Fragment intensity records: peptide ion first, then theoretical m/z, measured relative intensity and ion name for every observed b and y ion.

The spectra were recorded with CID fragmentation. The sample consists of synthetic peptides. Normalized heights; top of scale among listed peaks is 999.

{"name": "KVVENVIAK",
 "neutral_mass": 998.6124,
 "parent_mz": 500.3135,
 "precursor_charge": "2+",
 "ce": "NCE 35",
 "mz_array": [772.456, 871.525, 673.388, 853.514, 544.345, 782.477, 218.150, 228.171, 669.393, 331.234, 456.282, 327.239, 147.113, 430.302],
 "intensity_array": [999, 749, 210, 140, 130, 130, 100, 70, 70, 50, 40, 30, 20, 20],
 "assignment": ["y7", "y8", "y6", "b8", "y5", "b7", "y2", "b2", "b6", "y3", "b4", "b3", "y1", "y4"]}

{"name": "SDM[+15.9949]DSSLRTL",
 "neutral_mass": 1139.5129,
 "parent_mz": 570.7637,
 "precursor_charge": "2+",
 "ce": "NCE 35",
 "mz_array": [469.734, 505.216, 908.378, 389.251, 791.426, 552.161, 589.367, 676.399, 502.335, 233.150, 465.129, 752.277, 454.693, 350.102, 938.461, 527.248, 639.193, 1009.425, 203.066],
 "intensity_array": [999, 929, 859, 739, 599, 539, 539, 509, 380, 360, 270, 210, 200, 140, 140, 100, 80, 80, 30],
 "assignment": ["y8^2", "b9^2", "b8", "y3", "y7", "b5", "y5", "y6", "y4", "y2", "b4", "b7", "b8^2", "b3", "y8", "y9^2", "b6", "b9", "b2"]}

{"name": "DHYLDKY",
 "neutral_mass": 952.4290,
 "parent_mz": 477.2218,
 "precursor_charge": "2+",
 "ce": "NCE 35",
 "mz_array": [253.093, 701.350, 644.267, 416.156, 419.708, 772.362, 182.081, 538.287, 529.241, 310.176, 425.203, 386.685],
 "intensity_array": [999, 980, 538, 480, 461, 365, 288, 288, 250, 211, 135, 96],
 "assignment": ["b2", "y5", "b5", "b3", "y6^2", "b6", "y1", "y4", "b4", "y2", "y3", "b6^2"]}

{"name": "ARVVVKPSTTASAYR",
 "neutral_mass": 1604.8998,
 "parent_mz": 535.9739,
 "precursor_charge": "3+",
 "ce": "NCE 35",
 "mz_array": [653.446, 477.238, 525.351, 668.336, 567.289, 496.251, 375.753, 769.384, 953.469, 856.416, 426.282, 689.888, 419.269, 409.219, 520.317, 228.146, 469.793, 175.119, 327.214, 338.182, 541.285, 555.835, 590.820, 599.351, 634.870, 750.498, 767.939, 428.712, 640.354, 716.401],
 "intensity_array": [999, 613, 546, 400, 320, 306, 280, 280, 200, 186, 107, 107, 93, 80, 67, 40, 40, 27, 27, 27, 27, 27, 27, 27, 27, 27, 27, 13, 13, 13],
 "assignment": ["b6", "y9^2", "b5", "y6", "y5", "y4", "b7^2", "y7", "y9", "y8", "b4", "y13^2", "b8^2", "y3", "b10^2", "b2", "b9^2", "y1", "b3", "y2", "y10^2", "b11^2", "y11^2", "b12^2", "b13^2", "b7", "y14^2", "y8^2", "y12^2", "b14^2"]}

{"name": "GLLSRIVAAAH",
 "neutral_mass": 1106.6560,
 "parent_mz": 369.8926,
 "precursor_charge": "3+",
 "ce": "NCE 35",
 "mz_array": [469.283, 412.741, 171.113, 320.711, 468.257, 156.077, 284.197, 227.114, 234.632, 298.151, 527.330, 640.414, 405.763],
 "intensity_array": [999, 170, 80, 60, 50, 40, 30, 20, 20, 20, 20, 20, 10],
 "assignment": ["y9^2", "y8^2", "b2", "b6^2", "y5", "y1", "b3", "y2", "y5^2", "y3", "b5", "b6", "b8^2"]}

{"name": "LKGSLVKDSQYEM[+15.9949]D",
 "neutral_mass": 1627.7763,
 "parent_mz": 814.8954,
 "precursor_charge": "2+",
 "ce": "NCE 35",
 "mz_array": [748.377, 1031.399, 598.392, 1387.605, 726.487, 674.859, 1348.711, 1056.605, 1219.668, 1130.467, 758.353, 841.514, 788.277, 573.186, 281.080, 903.304, 499.324, 928.546, 1243.551, 1330.583, 410.123, 242.186, 386.240, 610.338, 665.795, 694.306, 701.245, 622.279],
 "intensity_array": [999, 774, 644, 644, 516, 483, 483, 451, 451, 419, 387, 354, 322, 258, 226, 226, 161, 129, 129, 129, 97, 64, 64, 64, 64, 64, 64, 32],
 "assignment": ["b13^2", "y8", "b6", "y12", "b7", "b12^2", "b12", "b10", "b11", "y9", "y13^2", "b8", "y6", "y4", "y2", "y7", "b5", "b9", "y10", "y11", "y3", "b2", "b4", "b11^2", "y11^2", "y12^2", "y5", "y10^2"]}